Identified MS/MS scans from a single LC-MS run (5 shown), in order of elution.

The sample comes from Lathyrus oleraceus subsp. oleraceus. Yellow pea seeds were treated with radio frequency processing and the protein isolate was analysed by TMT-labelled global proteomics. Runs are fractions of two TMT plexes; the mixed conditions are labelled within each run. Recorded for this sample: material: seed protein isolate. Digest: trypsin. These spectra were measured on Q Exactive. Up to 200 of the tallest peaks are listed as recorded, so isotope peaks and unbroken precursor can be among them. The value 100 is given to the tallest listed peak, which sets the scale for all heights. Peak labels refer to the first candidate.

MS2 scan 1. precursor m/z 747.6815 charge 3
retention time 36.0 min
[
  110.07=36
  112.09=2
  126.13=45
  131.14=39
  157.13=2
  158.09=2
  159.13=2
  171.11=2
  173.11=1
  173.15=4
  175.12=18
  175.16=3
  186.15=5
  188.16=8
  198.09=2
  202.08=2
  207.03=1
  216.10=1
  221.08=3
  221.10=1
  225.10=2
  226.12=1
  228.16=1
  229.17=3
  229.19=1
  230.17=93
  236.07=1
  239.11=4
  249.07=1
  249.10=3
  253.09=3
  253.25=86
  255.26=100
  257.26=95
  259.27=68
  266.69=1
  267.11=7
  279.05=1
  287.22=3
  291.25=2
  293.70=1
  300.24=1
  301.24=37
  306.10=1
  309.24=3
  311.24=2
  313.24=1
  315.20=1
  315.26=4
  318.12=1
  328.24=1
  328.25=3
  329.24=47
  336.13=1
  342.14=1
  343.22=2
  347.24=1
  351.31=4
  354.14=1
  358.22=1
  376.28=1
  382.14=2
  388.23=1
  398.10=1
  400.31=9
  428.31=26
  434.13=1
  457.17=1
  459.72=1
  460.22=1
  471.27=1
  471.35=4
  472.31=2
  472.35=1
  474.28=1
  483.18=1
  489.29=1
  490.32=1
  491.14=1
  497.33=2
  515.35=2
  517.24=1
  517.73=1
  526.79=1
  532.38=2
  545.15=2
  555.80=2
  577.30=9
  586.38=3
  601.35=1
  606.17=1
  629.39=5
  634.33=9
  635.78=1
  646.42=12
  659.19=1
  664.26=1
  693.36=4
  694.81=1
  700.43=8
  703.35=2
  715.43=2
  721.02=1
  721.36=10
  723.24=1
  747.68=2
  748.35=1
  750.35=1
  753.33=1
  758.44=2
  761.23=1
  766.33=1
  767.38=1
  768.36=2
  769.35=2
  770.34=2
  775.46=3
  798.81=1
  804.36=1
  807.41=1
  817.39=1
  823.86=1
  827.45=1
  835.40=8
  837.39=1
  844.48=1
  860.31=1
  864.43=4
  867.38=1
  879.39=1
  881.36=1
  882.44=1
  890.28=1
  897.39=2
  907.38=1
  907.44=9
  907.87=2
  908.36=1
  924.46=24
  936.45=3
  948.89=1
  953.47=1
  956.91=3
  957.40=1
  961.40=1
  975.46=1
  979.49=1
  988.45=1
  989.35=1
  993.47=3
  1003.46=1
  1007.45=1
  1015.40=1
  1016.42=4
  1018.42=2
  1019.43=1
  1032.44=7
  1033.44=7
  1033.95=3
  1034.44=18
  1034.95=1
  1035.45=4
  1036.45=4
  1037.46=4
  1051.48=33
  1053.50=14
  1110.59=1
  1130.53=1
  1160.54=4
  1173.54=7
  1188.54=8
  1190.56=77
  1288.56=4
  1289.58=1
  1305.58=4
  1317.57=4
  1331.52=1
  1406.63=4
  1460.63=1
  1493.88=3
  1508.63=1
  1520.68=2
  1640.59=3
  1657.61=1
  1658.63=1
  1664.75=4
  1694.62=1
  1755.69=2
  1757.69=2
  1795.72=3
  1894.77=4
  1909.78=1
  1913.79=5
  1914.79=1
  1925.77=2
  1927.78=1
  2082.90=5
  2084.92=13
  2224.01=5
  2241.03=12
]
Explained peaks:
175.12 y1 +R
532.38 y2 +K[+229.1629]
266.69 y2(2+)
646.42 y3 +N
775.46 y4 +E
388.23 y4(2+)
924.46 y5 +C[+45.9877]
1053.50 y6 +E
1190.56 y7 +H
1305.58 y8 +D
1406.63 y9 +T
1520.68 y10 +N
804.36 y11(2+) +S
956.91 y14(2+) +VC[+45.9877]G
329.24 b1 +[+229.1629]-V
428.31 b2 +V
577.30 b3 +C[+45.9877]
634.33 b4 +G
721.36 b5 +S
835.40 b6 +N
936.45 b7 +T
1051.48 b8 +D
1188.54 b9 +H
1317.57 b10 +E
158.09 y1-17
515.35 y2-17
629.39 y3-17
315.20 y3-17(2+)
758.44 y4-17
907.44 y5-17
1173.54 y7-17
1288.56 y8-17
694.81 y9-18(2+)
823.86 y12-18(2+)
1795.72 y13-18
1894.77 y14-18
703.35 b5-18
817.39 b6-18
1034.44 b8-17
301.24 a1
400.31 a2
693.36 a5
807.41 a6
1160.54 a9
1289.58 a10
747.68 p(3+)
2241.03 p
198.09 internal NT-18
202.08 internal SN
207.03 internal C[+45.9877]G
216.10 internal NT
221.08 internal VC[+45.9877]-28
225.10 internal DH-28
239.11 internal HE-28
249.07 internal VC[+45.9877]
249.10 internal HE-18
253.09 internal DH
267.11 internal HE
279.05 internal EC[+45.9877]
306.10 internal VC[+45.9877]G
336.13 internal TDH-18
354.14 internal TDH
382.14 internal DHE
472.31 internal NK[+229.1629]
483.18 internal TDHE
545.15 internal HEC[+45.9877]E
601.35 internal ENK[+229.1629]
750.35 internal C[+45.9877]ENK[+229.1629]
110.07 imm H
112.09 imm R-17
230.17 tag ion
126.13 tag reporter
131.14 tag reporter
1035.45 b8-17 M+1
1036.45 b8-17 M+2
Proposed sequence: [+229.1629]-VVC[+45.9877]GSNTDHEC[+45.9877]ENK[+229.1629]R (prob. 0.90)
Taxon: Pisum sativum

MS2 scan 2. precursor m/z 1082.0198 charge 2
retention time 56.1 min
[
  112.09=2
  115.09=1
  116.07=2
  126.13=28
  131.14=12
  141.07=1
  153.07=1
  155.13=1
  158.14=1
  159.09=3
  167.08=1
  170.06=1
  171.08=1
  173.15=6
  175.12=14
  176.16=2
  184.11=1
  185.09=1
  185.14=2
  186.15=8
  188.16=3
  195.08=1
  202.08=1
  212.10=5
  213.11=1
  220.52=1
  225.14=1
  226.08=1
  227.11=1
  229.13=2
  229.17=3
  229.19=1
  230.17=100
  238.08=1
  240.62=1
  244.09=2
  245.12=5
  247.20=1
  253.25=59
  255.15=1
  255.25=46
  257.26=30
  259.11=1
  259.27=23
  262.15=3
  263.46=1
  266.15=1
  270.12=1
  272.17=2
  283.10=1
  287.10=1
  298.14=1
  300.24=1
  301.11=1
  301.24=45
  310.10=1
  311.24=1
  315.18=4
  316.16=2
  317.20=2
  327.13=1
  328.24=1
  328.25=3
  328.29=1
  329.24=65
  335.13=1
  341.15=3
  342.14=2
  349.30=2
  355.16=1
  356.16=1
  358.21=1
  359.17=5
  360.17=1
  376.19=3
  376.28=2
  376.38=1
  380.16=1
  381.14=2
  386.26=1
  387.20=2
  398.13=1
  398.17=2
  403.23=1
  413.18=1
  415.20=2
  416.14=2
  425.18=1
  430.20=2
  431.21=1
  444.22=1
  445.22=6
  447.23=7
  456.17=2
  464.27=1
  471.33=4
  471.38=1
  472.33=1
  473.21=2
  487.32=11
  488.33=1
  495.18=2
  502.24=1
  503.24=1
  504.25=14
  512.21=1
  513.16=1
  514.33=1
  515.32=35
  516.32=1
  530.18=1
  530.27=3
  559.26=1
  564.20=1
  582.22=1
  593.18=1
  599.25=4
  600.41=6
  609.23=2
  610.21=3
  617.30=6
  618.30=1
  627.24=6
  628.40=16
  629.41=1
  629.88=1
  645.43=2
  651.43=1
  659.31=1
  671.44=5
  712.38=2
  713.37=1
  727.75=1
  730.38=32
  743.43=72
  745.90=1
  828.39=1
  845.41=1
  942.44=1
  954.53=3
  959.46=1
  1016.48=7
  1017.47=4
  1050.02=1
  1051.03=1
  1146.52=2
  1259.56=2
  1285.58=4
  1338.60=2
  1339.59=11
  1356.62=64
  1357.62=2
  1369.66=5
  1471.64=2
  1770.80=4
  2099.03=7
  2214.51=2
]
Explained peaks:
175.12 y1 +R
262.15 y2 +S
376.19 y3 +N
447.23 y4 +A
329.24 b1 +[TMT6plex]-V
515.32 b2 +W
628.40 b3 +L
743.43 b4 +D
954.53 b6 +PN
1369.66 b10
245.12 y2-17
359.17 y3-17
430.20 y4-17
530.27 y5-64
617.30 y6-64
730.38 y7-64
845.41 y8-64
959.46 y9-64
1016.48 y10-64
1259.56 y12-64
1356.62 y13-64
1471.64 y14-64
1770.80 y16-64
301.24 a1
487.32 a2
600.41 a3
1050.02 p-64(2+)
283.10 internal NEG-18
287.10 internal GND
301.11 internal NEG
327.13 internal DPN
341.15 internal PNE
398.17 internal PNEG
415.20 internal WLD
416.14 internal EGND
456.17 internal DPNE
512.21 internal PNEGN
627.24 internal PNEGND
112.09 imm R-17
159.09 imm W
230.17 tag ion
126.13 tag reporter
131.14 tag reporter
360.17 y3-17 M+1
431.21 y4-17 M+1
488.33 a2 M+1
516.32 b2 M+1
618.30 y6-64 M+1
629.41 b3 M+1
1357.62 y13-64 M+1
Proposed sequence: [TMT6plex]-VWLDPNEGNDISM[Oxidation]ANSR (prob. 0.99)
Elemental formula: C88[13C]4H144N25[15N]O32S; Bond coverage: 10 of 16; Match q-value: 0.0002

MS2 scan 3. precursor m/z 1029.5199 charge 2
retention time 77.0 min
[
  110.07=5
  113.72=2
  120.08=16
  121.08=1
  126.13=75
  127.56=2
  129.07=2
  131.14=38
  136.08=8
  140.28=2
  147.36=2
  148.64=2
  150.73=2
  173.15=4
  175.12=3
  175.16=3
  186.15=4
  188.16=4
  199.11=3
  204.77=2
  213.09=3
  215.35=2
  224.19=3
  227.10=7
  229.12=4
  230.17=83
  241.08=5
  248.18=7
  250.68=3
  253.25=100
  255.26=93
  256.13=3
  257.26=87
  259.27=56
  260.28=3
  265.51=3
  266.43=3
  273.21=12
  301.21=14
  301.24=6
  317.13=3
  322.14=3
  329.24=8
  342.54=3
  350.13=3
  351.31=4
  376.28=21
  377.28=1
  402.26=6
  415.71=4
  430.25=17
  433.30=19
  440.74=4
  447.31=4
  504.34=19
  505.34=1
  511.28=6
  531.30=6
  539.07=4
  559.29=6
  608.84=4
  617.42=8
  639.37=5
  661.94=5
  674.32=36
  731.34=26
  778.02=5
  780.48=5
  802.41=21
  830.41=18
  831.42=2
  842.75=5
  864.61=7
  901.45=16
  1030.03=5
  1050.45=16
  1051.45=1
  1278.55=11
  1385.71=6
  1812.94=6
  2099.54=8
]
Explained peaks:
376.28 y1 +K[+229.1629]
433.30 y2 +G
504.34 y3 +A
617.42 y4 +L
780.48 y5 +Y
301.21 b1 +[+229.1629]-A
430.25 b2 +E
559.29 b3 +E
674.32 b4 +D
731.34 b5 +G
830.41 b6 +V
901.45 b7 +A
1050.45 b8 +C[+45.9877]
1278.55 b10 +VE
273.21 a1
402.26 a2
531.30 a3
802.41 a6
136.08 imm Y
230.17 tag ion
126.13 tag reporter
131.14 tag reporter
377.28 y1 M+1
505.34 y3 M+1
831.42 b6 M+1
1051.45 b8 M+1
Proposed sequence: [+229.1629]-AEEDGVAC[+45.9877]VEYLAGK[+229.1629] (prob. 0.90)
Taxon: Pisum sativum

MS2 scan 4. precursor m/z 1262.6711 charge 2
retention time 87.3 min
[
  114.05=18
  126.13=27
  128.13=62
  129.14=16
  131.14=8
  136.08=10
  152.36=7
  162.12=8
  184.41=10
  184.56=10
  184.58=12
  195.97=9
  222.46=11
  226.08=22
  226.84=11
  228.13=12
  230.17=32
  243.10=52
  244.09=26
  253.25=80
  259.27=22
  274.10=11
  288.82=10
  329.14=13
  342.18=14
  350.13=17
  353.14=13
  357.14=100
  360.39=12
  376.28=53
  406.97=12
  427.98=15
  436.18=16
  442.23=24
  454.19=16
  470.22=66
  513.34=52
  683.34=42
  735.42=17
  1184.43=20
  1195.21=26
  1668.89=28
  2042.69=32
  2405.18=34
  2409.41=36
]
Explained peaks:
376.28 y1 +K[TMT6plex]
513.34 y2 +H
114.05 b1 +[Acetyl]-A
243.10 b2 +E
357.14 b3 +N
470.22 b4 +L
683.34 b6 +NV
329.14 a3
442.23 a4
274.10 internal SGE
342.18 internal NLN
230.17 tag ion
126.13 tag reporter
128.13 tag reporter
129.14 tag reporter
131.14 tag reporter
Proposed sequence: [Acetyl]-AENLNVLADALSQPSGEFLHK[TMT6plex] (prob. 0.90)
Elemental formula: C109[13C]4H179N28[15N]O36; Bond coverage: 7 of 20; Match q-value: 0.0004; Taxon: Pisum sativum

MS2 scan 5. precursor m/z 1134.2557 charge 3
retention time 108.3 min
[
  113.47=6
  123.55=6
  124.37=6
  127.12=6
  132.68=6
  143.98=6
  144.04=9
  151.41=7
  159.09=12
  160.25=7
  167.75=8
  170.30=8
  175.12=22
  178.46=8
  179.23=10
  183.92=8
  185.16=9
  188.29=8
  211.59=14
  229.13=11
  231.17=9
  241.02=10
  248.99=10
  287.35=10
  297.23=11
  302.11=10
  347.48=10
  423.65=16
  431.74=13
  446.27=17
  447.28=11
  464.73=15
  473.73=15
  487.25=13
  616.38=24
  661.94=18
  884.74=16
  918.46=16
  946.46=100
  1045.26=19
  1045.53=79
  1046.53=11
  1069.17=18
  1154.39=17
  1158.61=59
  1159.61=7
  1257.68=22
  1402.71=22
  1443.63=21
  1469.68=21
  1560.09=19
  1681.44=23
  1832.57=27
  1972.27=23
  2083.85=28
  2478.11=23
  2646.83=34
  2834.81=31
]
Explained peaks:
175.12 y1 +R
446.27 y4 +SIA
616.38 y6 +AV
946.46 b6
1045.53 b7 +V
1158.61 b8 +L
1257.68 b9 +V
229.13 y2-17
159.09 imm W
127.12 tag reporter
1046.53 b7 M+1
1159.61 b8 M+1
Proposed sequence: [TMT6plex]-IDEETEVLVLASDGLWDVVQNDDAVSIAR (prob. 0.90)
Elemental formula: C145[13C]4H239N36[15N]O53; Bond coverage: 7 of 28; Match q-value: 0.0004; Taxon: Pisum sativum